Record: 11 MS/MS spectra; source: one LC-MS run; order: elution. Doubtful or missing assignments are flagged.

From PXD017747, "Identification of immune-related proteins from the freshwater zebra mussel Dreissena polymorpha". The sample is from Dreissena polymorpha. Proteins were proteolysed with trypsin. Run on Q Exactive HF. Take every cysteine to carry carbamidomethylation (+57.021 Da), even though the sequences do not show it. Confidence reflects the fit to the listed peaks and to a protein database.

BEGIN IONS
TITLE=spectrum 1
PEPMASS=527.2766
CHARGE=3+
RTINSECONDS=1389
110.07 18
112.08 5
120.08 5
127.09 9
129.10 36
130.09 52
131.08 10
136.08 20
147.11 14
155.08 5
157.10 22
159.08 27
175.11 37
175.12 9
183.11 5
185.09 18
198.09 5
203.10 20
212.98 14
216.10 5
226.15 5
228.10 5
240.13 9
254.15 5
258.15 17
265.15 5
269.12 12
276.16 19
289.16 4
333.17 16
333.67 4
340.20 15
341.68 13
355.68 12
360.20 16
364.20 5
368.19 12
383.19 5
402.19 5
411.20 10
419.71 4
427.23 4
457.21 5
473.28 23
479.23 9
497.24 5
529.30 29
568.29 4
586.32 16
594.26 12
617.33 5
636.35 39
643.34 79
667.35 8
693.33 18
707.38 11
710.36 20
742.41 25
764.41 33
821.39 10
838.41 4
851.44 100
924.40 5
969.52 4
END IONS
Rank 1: TGGSHK[Carbamyl]VQVGGPGVEK
How sure: 85%
Close rivals: something unlisted, 15%
Ions assigned:
110.07 immonium H
127.09 internal-GP-CO
129.10 y1-H2O
130.09 y1-NH3
131.08 a2
147.11 y1
155.08 internal-GP
157.10 internal-VG
159.08 b2
198.09 b3-H2O
216.10 b3
254.15 internal-PGV
258.15 y2-H2O
265.15 y5^2+
269.12 internal-GGPG
276.16 y2
355.68 b7^2+
383.19 internal-PGVE
411.20 b8-NH3^2+
419.71 b8^2+
529.30 y5
586.32 y6
594.26 b6-NH3
643.34 y7
693.33 b7-NH3
710.36 b7
742.41 y8
821.39 b8-NH3
838.41 b8

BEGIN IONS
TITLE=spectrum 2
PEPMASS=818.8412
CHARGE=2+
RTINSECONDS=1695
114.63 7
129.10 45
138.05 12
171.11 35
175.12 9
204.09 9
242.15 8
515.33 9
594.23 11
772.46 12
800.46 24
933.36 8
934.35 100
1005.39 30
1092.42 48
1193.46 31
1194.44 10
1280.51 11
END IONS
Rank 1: IGADSTSAPN[Deamidated]ECEER
How sure: 90%
Ions assigned:
171.11 b2
175.12 y1
242.15 b3
934.35 y7
1005.39 y8
1092.42 y9
1193.46 y10
1280.51 y11

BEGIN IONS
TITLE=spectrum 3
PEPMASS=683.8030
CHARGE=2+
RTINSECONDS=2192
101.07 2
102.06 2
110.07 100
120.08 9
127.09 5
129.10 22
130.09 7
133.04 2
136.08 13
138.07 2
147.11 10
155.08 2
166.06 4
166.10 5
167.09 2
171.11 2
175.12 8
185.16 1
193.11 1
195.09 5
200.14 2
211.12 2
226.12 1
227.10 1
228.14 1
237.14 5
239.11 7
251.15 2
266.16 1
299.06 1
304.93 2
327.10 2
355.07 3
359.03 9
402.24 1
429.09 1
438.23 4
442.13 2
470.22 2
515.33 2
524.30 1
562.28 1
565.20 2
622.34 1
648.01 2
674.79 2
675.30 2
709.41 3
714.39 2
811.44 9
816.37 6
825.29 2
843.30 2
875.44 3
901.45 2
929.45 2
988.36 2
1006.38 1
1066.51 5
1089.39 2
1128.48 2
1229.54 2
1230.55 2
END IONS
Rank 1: HTYM[Dioxidation]YDYTIK
How sure: 90%
Ions assigned:
110.07 immonium H
129.10 y1-H2O
130.09 y1-NH3
136.08 immonium Y
147.11 y1
211.12 a2
239.11 b2
327.10 internal-YM[Dioxidation]
442.13 internal-M[Dioxidation]YD
524.30 y4
565.20 b4
674.79 parent-H2O^2+
825.29 b6-H2O
843.30 b6
988.36 b7-H2O
1006.38 b7
1089.39 b8-H2O
1128.48 y8
1229.54 y9

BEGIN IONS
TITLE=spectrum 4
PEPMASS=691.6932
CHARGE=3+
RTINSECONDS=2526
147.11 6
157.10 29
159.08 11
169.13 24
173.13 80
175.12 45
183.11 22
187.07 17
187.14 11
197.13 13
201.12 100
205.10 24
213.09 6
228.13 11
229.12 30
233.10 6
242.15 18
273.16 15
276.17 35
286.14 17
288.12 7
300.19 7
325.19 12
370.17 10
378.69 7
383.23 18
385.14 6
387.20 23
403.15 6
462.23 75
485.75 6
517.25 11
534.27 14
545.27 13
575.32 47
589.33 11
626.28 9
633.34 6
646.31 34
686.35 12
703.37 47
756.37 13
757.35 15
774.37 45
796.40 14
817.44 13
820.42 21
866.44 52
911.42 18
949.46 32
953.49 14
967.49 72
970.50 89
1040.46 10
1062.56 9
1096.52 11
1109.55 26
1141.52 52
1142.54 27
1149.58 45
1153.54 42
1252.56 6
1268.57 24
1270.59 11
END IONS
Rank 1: TVVTVTGGTGTQPVQTGTPDR isolated at M+1
How sure: 90%
Ions assigned:
173.13 a2
175.12 y1
183.11 b2-H2O
201.12 b2
300.19 b3
325.19 internal-QPV
370.17 y3-NH3
378.69 y7-H2O^2+
383.23 b4-H2O
387.20 y3
485.75 y9^2+
545.27 y5
646.31 y6
756.37 y7-H2O
757.35 y7-NH3
774.37 y7
953.49 y9-NH3
970.50 y9

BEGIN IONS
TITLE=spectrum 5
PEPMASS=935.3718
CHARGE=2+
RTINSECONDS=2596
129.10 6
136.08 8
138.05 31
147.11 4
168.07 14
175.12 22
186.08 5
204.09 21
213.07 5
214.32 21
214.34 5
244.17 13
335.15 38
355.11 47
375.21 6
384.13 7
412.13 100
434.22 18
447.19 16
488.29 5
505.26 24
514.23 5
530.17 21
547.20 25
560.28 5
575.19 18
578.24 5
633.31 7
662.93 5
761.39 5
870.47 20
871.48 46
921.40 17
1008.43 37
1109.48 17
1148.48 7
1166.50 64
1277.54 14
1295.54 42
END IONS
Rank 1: CPN[Ammonia-loss]GYEGTSCQQAVCR
How sure: 70%
Close rivals: something unlisted, 30%
Ions assigned:
136.08 immonium Y
175.12 y1
335.15 y2
355.11 b3
384.13 a4
412.13 b4
434.22 y3
505.26 y4
547.20 a5
575.19 b5
633.31 y5
921.40 y7
1008.43 y8
1109.48 y9
1148.48 y10-H2O
1166.50 y10
1277.54 y11-H2O
1295.54 y11

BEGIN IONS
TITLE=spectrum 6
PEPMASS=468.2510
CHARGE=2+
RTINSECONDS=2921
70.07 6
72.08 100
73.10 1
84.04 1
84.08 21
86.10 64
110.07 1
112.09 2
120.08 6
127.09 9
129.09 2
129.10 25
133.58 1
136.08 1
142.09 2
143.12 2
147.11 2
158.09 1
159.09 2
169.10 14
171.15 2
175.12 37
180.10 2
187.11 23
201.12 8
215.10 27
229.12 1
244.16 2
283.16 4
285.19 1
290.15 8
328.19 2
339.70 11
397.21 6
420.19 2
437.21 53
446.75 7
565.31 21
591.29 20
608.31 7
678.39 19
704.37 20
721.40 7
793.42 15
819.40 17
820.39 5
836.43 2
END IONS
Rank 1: VDLK[Carbamyl]FDR
How sure: 55%
Close rivals: [Carbamyl]-VDLKFDR, 35%
Same sequence; the site is what is uncertain.
Ions assigned (top candidate):
72.08 immonium V
86.10 immonium L/I
112.09 immonium R-NH3
120.08 immonium F
158.09 y1-NH3
175.12 y1
187.11 a2
201.12 internal-DL-CO
215.10 b2
229.12 internal-DL
285.19 internal-LK[Carbamyl]
290.15 y2
328.19 b3
420.19 y3-NH3
437.21 y3
591.29 y4-NH3
608.31 y4
704.37 y5-NH3
721.40 y5
819.40 y6-NH3
836.43 y6

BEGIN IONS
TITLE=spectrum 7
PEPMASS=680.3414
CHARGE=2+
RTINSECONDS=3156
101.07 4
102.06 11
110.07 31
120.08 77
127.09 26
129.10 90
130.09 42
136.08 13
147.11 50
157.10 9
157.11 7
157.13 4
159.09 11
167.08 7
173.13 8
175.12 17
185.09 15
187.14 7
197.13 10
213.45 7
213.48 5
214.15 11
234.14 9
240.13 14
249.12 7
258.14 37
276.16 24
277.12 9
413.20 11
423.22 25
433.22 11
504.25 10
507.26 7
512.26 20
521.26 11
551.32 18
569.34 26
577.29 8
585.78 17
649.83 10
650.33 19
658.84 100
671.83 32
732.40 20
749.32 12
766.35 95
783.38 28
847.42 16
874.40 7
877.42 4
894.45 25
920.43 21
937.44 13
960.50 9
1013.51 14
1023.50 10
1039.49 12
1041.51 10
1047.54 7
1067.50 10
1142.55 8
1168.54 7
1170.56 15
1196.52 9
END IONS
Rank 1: RFEAFDK[Carbamyl]FEK
How sure: 90%
Ions assigned:
102.06 immonium E
120.08 immonium F
129.10 y1-H2O
130.09 y1-NH3
147.11 y1
258.14 y2-H2O
276.16 y2
423.22 y3
433.22 b3
504.25 b4
577.29 y4-NH3
671.83 parent-NH3^2+
749.32 b6-NH3
766.35 b6
920.43 b7-NH3
937.44 b7
1067.50 b8-NH3
1196.52 b9-NH3

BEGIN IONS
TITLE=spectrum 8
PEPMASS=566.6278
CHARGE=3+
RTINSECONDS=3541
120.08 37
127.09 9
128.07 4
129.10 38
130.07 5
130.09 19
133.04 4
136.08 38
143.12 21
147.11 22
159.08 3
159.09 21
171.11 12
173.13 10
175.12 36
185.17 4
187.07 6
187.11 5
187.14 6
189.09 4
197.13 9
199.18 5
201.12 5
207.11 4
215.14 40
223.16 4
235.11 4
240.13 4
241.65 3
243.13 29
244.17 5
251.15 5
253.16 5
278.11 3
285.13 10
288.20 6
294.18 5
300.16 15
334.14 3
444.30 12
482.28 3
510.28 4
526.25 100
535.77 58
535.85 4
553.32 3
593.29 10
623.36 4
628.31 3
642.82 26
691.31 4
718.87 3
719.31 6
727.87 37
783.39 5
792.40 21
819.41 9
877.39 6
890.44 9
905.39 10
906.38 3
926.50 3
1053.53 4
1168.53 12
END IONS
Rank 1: IEGIVDYANYDLRR isolated at M+1
How sure: 99%
Ions assigned:
136.08 immonium Y
143.12 internal-GI-CO
159.08 internal-EG-CO
171.11 internal-GI
175.12 y1
187.07 internal-EG
207.11 internal-YA-CO
215.14 a2
235.11 internal-YA
243.13 b2
278.11 internal-NY
300.16 b3
444.30 y3
535.77 y8^2+
593.29 y9^2+
642.82 y10^2+
718.87 y12-H2O^2+
727.87 y12^2+
783.39 y13-H2O^2+
792.40 y13^2+
819.41 y6-NH3
890.44 y7-NH3
1168.53 y9-NH3

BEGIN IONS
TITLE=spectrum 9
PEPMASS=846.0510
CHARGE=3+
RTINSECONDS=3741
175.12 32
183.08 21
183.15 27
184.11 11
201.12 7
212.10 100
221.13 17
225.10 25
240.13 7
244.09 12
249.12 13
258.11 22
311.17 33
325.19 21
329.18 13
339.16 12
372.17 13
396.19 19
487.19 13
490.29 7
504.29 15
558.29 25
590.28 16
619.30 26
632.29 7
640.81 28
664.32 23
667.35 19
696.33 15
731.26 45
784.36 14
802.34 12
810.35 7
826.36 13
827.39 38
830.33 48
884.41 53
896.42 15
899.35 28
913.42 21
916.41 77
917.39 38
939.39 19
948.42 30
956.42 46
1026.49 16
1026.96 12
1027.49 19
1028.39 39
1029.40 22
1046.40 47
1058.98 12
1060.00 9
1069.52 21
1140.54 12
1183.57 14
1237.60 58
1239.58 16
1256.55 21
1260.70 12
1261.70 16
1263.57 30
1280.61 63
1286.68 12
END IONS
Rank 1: SHFDEDVSEPIPNIECYSK[Carbamyl]AR
How sure: 90%
Ions assigned:
175.12 y1
225.10 b2
325.19 internal-IPN
372.17 b3
487.19 b4
504.29 y4
632.29 y10-NH3^2+
640.81 y10^2+
667.35 y5
731.26 b6
802.34 a7
810.35 y6-NH3
827.39 y6
830.33 b7
899.35 b8-H2O
939.39 y7-NH3
956.42 y7
1028.39 b9-H2O
1046.40 b9
1069.52 y8
1183.57 y9
1256.55 b11
1263.57 y10-NH3
1280.61 y10

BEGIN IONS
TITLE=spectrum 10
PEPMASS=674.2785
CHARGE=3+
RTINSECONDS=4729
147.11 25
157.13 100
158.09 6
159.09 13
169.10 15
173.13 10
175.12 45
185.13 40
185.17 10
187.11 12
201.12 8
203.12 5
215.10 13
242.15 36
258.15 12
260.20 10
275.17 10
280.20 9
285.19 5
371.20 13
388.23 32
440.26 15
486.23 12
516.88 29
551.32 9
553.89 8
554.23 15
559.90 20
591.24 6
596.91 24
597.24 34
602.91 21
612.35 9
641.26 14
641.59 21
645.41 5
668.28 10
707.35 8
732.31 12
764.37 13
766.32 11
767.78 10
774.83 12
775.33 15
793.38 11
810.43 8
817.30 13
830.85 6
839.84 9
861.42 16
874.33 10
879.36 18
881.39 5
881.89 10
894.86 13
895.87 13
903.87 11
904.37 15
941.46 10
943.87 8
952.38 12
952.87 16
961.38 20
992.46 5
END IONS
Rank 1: not identified

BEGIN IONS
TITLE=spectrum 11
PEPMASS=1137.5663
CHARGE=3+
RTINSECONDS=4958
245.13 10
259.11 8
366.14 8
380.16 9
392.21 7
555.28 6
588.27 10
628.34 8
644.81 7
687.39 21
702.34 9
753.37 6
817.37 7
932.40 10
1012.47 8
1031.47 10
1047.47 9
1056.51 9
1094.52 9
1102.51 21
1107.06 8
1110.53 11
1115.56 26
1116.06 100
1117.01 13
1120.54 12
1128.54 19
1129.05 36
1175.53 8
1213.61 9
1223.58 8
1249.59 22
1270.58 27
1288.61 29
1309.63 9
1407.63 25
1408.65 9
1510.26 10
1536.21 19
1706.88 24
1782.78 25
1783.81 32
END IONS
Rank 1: LIIPGGIDTHTHMQLPFMGTFAVDDFYSGTK isolated at M+1
How sure: 85%
Close rivals: LIIPGGIDTHTHMQ[Deamidated]LPFMGTFAVDDFYSGTK, 5%
The extra dalton could be deamidation or an isotope peak.
Ions assigned (top candidate):
392.21 y4
555.28 y5
628.34 b12^2+
702.34 y6
817.37 y7
932.40 y8
1012.47 y18^2+
1031.47 y9
1102.51 y10
1249.59 y11
1288.61 b24-NH3^2+
1407.63 y13
1706.88 b16-H2O
1782.78 y16